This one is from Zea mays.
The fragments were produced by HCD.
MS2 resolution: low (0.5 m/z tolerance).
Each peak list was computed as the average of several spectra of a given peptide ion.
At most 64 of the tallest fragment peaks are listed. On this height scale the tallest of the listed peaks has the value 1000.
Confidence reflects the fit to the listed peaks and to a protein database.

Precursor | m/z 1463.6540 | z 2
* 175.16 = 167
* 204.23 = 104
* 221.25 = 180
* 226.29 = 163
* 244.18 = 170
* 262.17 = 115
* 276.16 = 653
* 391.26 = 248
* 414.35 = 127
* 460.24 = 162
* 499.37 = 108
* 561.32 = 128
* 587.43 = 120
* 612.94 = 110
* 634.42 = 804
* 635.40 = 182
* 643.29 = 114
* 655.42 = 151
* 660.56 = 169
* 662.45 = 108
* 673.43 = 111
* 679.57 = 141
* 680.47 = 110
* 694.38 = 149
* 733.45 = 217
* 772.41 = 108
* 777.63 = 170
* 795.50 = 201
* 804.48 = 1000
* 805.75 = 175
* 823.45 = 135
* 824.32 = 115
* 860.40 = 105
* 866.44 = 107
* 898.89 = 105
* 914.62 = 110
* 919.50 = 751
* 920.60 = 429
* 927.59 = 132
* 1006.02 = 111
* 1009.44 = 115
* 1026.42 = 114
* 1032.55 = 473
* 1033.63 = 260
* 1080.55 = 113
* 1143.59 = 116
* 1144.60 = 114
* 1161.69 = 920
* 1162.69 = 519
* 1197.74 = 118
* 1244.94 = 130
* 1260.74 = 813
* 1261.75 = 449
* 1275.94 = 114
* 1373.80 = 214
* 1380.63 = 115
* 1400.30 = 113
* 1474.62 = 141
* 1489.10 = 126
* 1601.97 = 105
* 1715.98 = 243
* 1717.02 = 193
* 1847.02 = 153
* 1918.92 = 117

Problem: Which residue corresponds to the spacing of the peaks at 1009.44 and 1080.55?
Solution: Here the gap is 71.11, a match for alanine (A) with its residue mass of 71.04.

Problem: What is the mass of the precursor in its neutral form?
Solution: 2925.293 Da, the result of (m/z minus 1.00728) times 2.

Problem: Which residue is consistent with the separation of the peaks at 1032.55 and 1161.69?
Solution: The spacing of 129.14 matches glutamate (E), whose residue mass is 129.04.

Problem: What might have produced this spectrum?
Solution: TFNESESVDAMNNNIVELDAVNEDTR (near certain)

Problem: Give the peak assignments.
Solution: 175.16 [y1] | 276.16 [y2] | 391.26 [y3] | 634.42 [y5] | 733.45 [y6] | 804.48 [y7] | 919.50 [y8] | 1032.55 [y9] | 1161.69 [y10] | 1260.74 [y11] | 1373.80 [y12] | 1601.97 [y14] | 1715.98 [y15] | 1847.02 [y16] | 795.50 [b7] | 1009.44 [b9] | 1080.55 [b10] | 1143.59 [y10-H2O] | 561.32 [b5-H2O] | 221.25 [a2] | 866.44 [a8] | 635.40 [y5 M+1] | 920.60 [y8 M+1] | 1033.63 [y9 M+1] | 1162.69 [y10 M+1] | 1261.75 [y11 M+1] | 1717.02 [y15 M+1]

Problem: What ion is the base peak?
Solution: Peak m/z 804.48 -> y7: the last 7 residues (AVNEDTR), charge 1+.

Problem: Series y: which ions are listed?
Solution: y1, y2, y3, y5, y6, y7, y8, y9, y10, y11, y12, y14, y15 and y16.

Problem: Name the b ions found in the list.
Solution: b7, b9 and b10.